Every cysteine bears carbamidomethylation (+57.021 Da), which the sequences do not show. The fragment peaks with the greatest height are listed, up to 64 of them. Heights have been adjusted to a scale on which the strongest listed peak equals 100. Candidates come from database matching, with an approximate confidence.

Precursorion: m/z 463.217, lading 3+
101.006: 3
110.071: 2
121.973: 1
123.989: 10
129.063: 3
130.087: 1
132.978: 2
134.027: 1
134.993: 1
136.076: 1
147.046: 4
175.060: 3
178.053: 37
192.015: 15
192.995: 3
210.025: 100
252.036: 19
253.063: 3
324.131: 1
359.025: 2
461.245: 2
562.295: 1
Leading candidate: DHAFSGNPTATNR
Match probability: 90%
Runners-up: nothing close
Modified residues: none; Elemental formula: C57H86N20O21; Intensity explained: 3%; Organism: Streptococcus pneumoniae; Observed mass: 1386.629 Da
Peak identities: 110.071 imm H, 324.131 b3, 461.245 y4, 562.295 y5

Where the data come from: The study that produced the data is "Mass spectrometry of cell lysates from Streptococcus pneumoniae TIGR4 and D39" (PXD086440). The study's record names Streptococcus pneumoniae TIGR4 and Streptococcus pneumoniae D39. Sample details: strain: TIGR4; genotype: wild type; material: cell lysate; extract: size-exclusion fractions 4-5, >10 kDa, SDS-PAGE band. Cleavage enzyme: trypsin. MS used: Q Exactive HF.